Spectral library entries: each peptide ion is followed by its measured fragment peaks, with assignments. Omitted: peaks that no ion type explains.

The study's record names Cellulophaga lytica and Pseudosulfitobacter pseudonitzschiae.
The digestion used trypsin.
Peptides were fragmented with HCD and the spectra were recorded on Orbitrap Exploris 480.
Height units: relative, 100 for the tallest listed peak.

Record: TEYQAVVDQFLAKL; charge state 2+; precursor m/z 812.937
102.056 5 Imm-E
120.081 100 Imm-F
136.076 13 Imm-Y
203.103 13 a2
231.099 23 b2
260.198 6 y2
299.172 16 internal-QAV
331.237 8 y3
394.159 8 b3
593.256 12 b5
834.472 13 y7
933.548 27 y8
1032.607 11 y9
1103.646 22 y10
Conf.: 0.99

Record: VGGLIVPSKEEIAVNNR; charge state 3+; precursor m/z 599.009
129.102 14 a2
157.097 11 b2
175.119 3 y1
185.165 7 internal-IV-CO
213.159 4 internal-IV
214.119 25 b3
216.135 3 internal-SK
228.134 10 internal-GGL
284.198 7 internal-GLI
299.208 28 a4
313.187 9 internal-PSK
327.203 21 b4
341.219 17 internal-GGLI
403.205 10 y3
412.292 11 a5
426.274 3 b9++
440.288 14 b5
442.231 5 internal-PSKE
502.274 13 y4
536.791 10 y9++
539.358 3 b6
571.276 7 internal-PSKEE
573.312 36 y5
580.306 8 y10++
619.827 5 y11-H2O++
620.325 7 y11-NH3++
628.834 100 y11++
678.368 41 y12++
684.358 9 internal-PSKEEI
686.395 16 y6
734.906 7 y13++
735.412 7 y13++ isotope
815.438 14 y7
819.966 7 y15++
848.476 18 y16++
944.480 20 y8
1072.581 4 y9
1109.620 3 b11
1159.607 9 y10
1256.661 35 y11
1355.734 3 y12
Conf.: 0.99

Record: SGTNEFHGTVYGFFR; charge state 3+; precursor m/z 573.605
110.071 32 Imm-H
117.066 28 a2
120.081 30 Imm-F
136.076 52 Imm-Y
145.061 30 b2
159.077 6 internal-GT
175.119 18 y1
216.098 9 internal-TN
244.093 9 internal-NE
246.110 9 b3
285.133 11 internal-FH
305.161 8 y2-NH3
322.189 10 y2
345.174 9 y5++
391.163 5 internal-NEF
457.191 11 b9-H2O++
469.258 16 y3
526.277 96 y4
533.263 8 y9-H2O++
542.272 33 y9++
615.805 14 y10++
671.325 15 y11-H2O++
680.327 11 y11++
689.341 100 y5
728.839 9 y12-NH3++
737.349 30 y12++
778.872 8 y13-H2O++
787.875 27 y13++
807.381 8 y14-H2O++
807.873 13 y14-NH3++
816.387 20 y14++
889.463 20 y7
913.391 6 b9-H2O
928.473 6 y8-H2O
946.479 79 y8
1012.459 6 b10-H2O
1083.545 26 y9
1230.611 7 y10
Conf.: 0.99

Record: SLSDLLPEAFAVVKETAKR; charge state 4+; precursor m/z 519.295
120.081 4 Imm-F
173.129 47 a2
175.119 6 y1
191.117 2 internal-AF-CO
199.107 5 internal-PE-CO
201.124 15 b2
203.067 4 internal-SD
219.113 2 internal-AF
227.103 9 internal-PE
229.119 2 internal-DL
270.145 2 b3-H2O
288.156 3 b3
298.140 11 internal-PEA
316.150 25 internal-LSD
366.725 2 y6++
385.171 8 b4-H2O
403.181 9 b4
416.256 5 y7++
429.235 4 internal-LSDL
445.207 2 internal-PEAF
465.792 5 y8++
475.299 4 y4
482.609 37 y13+++
488.273 7 a5
498.257 7 b5-H2O
501.310 13 y9++
516.259 12 b5
574.846 10 y10++
587.321 2 y5-NH3
601.360 2 y11-H2O++
604.344 9 y5
610.362 22 y11++
611.351 5 b6-H2O
615.314 6 internal-PEAFAV
629.341 2 b6
665.881 4 y12-H2O++
674.884 16 y12++
714.398 5 y13-H2O++
723.409 100 y13++
732.434 12 y6
779.948 8 y14++
831.505 13 y7
836.505 2 y15++
930.581 7 y8
1001.614 8 y9
1148.676 3 y10
1219.730 3 y11
Conf.: 0.99